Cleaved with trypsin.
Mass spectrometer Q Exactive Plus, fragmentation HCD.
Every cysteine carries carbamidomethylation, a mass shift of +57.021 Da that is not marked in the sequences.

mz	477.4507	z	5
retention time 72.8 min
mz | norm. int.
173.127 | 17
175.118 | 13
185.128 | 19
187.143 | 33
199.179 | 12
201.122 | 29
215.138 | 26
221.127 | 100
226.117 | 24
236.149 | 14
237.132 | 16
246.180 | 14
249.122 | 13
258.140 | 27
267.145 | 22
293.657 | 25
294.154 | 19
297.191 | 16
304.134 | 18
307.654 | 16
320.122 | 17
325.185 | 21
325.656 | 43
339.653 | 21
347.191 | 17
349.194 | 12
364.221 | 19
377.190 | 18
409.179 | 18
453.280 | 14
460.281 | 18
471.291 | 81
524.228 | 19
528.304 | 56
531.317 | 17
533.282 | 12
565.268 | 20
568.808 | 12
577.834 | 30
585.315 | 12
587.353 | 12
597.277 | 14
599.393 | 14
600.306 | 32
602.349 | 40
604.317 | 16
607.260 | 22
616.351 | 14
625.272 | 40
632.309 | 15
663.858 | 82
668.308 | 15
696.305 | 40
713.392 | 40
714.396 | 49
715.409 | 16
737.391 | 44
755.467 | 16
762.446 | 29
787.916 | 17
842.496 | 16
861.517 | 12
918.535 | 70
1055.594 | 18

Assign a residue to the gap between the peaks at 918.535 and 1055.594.
Difference 137.059, in line with histidine (H) (residue mass 137.059).

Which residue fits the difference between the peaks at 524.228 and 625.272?
The gap is 101.044, which matches threonine (T), residue mass 101.048.

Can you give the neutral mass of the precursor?
Applying (m/z − 1.00728) × 5 yields 2382.217 Da.

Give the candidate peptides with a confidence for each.
GRYM(ox)TALTFGN(deam)VHGVYKPGAVK (probable)

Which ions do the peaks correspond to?
internal AL at 185.128; internal LT-CO at 187.143; internal LT at 215.138; internal TF-CO at 221.127; internal PGA at 226.117; y5^2 at 236.149; internal VH at 237.132; y2 at 246.180; internal TF at 249.122; internal VHG at 294.154; b5-H2O^2 at 304.134; internal FGN(deam) at 320.122; internal PGAV at 325.185; b6-H2O^2 at 339.653; a3 at 349.194; b3 at 377.190; internal GN(deam)VH at 409.179; y5 at 471.291; b4 at 524.228; y10^2 at 528.304; y11^2 at 577.834; a5 at 597.277; b5-H2O at 607.260; b5 at 625.272; b6-CH4SO at 632.309; y13^2 at 663.858; b6 at 696.305; y14^2 at 737.391; y7 at 762.446; y15^2 at 787.916; y8 at 861.517; y9 at 918.535; y10 at 1055.594

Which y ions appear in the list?
y2, y5, y7, y8, y9, y10, y11, y13, y14 and y15.

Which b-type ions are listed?
b3, b4, b5 and b6.